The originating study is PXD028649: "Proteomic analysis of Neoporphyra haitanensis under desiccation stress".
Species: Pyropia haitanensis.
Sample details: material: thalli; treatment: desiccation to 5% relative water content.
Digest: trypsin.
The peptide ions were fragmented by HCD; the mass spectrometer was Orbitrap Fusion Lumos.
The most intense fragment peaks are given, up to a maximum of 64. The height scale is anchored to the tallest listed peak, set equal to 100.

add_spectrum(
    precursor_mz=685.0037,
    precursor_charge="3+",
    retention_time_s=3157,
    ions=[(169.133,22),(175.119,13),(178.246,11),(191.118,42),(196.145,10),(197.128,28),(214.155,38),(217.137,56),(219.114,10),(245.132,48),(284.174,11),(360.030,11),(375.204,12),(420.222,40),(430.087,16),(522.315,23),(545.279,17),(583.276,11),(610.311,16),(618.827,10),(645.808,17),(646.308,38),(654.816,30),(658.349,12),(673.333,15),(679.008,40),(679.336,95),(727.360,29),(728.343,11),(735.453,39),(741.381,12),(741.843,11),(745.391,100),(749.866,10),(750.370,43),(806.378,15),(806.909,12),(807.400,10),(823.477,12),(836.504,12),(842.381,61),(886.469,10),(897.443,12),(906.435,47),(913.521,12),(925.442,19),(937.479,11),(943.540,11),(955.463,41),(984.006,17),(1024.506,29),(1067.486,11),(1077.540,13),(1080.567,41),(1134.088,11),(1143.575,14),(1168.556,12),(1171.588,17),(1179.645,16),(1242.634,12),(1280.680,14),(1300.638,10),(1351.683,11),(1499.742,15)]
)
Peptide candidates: no reliable match
Precursor neutral mass: 2051.989 Da